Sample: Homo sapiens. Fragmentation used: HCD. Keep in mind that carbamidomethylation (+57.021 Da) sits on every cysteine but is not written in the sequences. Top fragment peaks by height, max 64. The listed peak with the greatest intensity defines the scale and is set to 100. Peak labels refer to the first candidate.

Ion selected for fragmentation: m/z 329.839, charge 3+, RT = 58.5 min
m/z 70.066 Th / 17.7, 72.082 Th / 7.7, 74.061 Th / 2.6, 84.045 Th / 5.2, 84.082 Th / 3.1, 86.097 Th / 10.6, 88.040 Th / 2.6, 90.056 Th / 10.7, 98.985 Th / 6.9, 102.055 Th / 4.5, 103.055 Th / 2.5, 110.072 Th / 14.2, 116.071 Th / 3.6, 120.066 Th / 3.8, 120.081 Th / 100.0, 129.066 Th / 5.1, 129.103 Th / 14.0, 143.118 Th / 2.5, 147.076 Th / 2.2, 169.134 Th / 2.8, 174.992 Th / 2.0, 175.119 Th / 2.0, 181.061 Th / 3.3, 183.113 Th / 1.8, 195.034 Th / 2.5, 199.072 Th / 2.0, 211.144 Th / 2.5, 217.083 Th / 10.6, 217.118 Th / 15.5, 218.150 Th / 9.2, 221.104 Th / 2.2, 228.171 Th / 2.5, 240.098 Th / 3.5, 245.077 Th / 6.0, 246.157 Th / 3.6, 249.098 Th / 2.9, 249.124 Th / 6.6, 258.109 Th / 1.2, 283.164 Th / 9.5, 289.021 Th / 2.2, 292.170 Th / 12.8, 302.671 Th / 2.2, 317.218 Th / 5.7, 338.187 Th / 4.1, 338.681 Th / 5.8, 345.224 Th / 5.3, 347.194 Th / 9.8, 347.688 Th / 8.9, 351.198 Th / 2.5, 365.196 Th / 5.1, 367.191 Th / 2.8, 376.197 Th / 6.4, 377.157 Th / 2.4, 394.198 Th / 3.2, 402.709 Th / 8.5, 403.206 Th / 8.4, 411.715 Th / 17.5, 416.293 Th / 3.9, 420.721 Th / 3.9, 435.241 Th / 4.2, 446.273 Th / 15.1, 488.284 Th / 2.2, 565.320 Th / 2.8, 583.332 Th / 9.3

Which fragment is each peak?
{"90.056": "y1 +A", "246.157": "y2 +R", "345.224": "y3 +V", "446.273": "y4 +T", "583.332": "y5 +H", "292.170": "y5^2", "420.721": "y7^2 +EQ", "565.320": "y5-18", "283.164": "y5-18^2", "347.194": "y6-18^2", "347.688": "y6-17^2", "411.715": "y7-18^2", "249.124": "a2", "240.098": "internal EQ-18", "258.109": "internal EQ", "72.082": "imm. V", "74.061": "imm. T", "84.045": "imm. E-18", "102.055": "imm. E", "110.072": "imm. H", "120.081": "imm. F"}

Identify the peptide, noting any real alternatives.
FEQHTVRA - 0.99

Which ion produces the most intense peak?
Peak m/z 120.081 -> imm. F: the immonium ion of phenylalanine.

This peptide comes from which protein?
Mitofusin-2 (MFN2, O95140), residues 358 to 365.

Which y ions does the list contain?
y1, y2, y3, y4, y5 and y7.